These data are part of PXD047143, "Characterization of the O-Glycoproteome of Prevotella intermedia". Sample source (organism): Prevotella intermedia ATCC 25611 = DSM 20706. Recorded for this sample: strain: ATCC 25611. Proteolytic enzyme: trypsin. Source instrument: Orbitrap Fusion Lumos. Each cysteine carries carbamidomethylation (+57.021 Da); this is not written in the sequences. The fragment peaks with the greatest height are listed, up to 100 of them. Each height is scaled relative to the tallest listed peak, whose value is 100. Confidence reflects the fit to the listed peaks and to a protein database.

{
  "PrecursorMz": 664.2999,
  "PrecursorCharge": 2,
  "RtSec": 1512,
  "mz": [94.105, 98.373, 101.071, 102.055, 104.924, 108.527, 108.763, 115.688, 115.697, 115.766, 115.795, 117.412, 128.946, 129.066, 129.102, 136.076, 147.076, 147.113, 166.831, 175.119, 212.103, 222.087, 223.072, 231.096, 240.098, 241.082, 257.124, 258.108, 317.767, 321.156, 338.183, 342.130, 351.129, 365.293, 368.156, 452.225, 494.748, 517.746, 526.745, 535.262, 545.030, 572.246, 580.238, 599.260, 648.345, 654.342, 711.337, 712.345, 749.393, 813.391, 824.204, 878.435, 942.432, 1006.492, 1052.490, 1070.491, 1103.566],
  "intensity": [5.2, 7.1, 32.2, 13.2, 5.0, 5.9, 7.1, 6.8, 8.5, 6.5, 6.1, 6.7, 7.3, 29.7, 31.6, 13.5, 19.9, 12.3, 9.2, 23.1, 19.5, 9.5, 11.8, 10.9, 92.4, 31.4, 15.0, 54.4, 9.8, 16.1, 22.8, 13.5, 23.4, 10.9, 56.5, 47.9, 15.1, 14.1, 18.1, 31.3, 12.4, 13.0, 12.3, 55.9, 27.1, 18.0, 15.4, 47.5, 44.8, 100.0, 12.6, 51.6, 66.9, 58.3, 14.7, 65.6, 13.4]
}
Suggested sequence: EQQETLM[Oxidation]NYR (0.99)
Modifications: oxidation on M7; Elemental formula: C54H86N16O21S; Bonds covered: 8 of 9; Neutral mass: 1326.585 Da; Order not fixed by the main ion series: E1-Q2
Fragment assignments: 101.07 imm. Q, 102.06 a1, 136.08 imm. Y, 175.12 y1, 231.10 int. ET, 240.10 b2-H2O, 241.08 b2-NH3, 257.12 int. QQ, 258.11 b2, 321.16 y2-NH3, 338.18 y2, 368.16 b3-H2O, 452.23 y3, 526.75 y8-H2O++, 535.26 y4-CH4SO, 599.26 y4, 648.35 y5-CH4SO, 712.35 y5, 749.39 y6-CH4SO, 813.39 y6, 878.44 y7-CH4SO, 942.43 y7, 1006.49 y8-CH4SO, 1052.49 y8-H2O, 1070.49 y8